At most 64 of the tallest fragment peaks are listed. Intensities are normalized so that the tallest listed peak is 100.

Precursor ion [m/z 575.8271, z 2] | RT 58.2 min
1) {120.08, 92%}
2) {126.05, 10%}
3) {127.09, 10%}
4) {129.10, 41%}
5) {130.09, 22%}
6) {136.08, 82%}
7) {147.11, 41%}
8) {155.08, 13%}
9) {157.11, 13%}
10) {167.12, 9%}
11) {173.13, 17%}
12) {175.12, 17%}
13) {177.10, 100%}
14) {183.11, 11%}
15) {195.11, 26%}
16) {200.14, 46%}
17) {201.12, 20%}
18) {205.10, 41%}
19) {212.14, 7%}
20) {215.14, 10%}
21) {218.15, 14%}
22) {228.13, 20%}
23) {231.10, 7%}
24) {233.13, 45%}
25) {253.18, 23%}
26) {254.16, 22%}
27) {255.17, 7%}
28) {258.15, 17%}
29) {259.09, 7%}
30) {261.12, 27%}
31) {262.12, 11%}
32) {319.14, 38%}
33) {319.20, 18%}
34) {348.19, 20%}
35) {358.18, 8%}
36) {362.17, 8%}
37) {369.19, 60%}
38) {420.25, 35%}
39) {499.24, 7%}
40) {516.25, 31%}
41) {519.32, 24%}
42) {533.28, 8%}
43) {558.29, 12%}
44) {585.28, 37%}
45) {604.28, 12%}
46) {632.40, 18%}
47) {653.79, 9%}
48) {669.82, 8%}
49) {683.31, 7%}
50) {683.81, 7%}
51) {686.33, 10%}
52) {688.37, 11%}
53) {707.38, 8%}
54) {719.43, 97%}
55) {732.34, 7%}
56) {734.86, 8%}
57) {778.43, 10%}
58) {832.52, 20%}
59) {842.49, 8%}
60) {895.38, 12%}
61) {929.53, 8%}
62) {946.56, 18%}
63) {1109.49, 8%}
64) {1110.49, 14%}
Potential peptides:
  GFNISIVTTAK [0.99]
Mods: none | Elemental formula: C52H87N13O16 | Calculated monoisotopic mass: 1149.6394 Da | Precursor mass error: +0.2 ppm | Bonds covered: 9 of 10 | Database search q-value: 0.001
Labelled peaks: 177.10 -> a2+, 719.43 -> y7+, 120.08 -> F immonium, 200.14 -> y2-H2O+, 205.10 -> b2+, 147.11 -> y1+, 129.10 -> y1-H2O+, 319.14 -> b3+, 420.25 -> y4+, 519.32 -> y5+, 130.09 -> y1-NH3+, 201.12 -> y2-NH3+, 832.52 -> y8+, 228.13 -> int NI, 319.20 -> y3+, 946.56 -> y9+, 632.40 -> y6+, 218.15 -> y2+, 929.53 -> y9-NH3+

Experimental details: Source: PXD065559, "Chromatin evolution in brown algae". The sample: organism: Undaria pinnatifida; medium: Provasoli enriched seawater; extract: acid-extracted histones, in-gel trypsin digest; method: Orbitrap Astral, data-dependent acquisition. Digested with trypsin. Acquired with HCD fragmentation.